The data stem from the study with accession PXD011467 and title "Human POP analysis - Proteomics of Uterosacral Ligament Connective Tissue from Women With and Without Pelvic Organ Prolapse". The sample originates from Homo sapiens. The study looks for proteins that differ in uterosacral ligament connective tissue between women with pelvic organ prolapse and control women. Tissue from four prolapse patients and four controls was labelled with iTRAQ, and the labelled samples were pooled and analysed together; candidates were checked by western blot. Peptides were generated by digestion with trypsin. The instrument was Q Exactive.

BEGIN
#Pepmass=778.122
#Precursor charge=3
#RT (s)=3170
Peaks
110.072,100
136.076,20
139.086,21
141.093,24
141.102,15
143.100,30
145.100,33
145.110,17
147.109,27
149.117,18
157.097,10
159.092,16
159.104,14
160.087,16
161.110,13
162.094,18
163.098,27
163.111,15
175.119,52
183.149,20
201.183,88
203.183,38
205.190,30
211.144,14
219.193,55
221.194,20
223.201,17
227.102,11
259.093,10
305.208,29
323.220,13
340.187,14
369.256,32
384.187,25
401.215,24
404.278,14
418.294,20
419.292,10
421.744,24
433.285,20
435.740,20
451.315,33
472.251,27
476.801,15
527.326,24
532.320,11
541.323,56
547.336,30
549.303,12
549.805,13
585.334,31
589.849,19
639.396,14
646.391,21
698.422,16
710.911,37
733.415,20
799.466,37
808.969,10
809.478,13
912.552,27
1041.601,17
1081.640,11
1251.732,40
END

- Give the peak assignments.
  b(4)²⁺ = 541.323, y(1) = 175.119, y(11) = 1251.732, b(7)²⁺ = 710.911, y(7) = 799.466, b(1)²⁺ = 369.256, y(5) = 585.334, y(8) = 912.552, y(4) = 472.251, y(3)-NH3 = 384.187, y(3) = 401.215, b(6)²⁺ = 646.391, b(2)²⁺ = 433.285, b(5)²⁺ = 589.849, y(9) = 1041.601, y(6) = 698.422, b(3)²⁺ = 476.801, internal EPL = 340.187, b(9)-NH3²⁺ = 809.478, b(4) = 1081.640, b(4)-H2O²⁺ = 532.320, b(9)-H2O²⁺ = 808.969

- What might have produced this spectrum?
  [iTRAQ8plex]-K[iTRAQ8plex]QSEPLEITLLAPER
Confidence in the match: 99%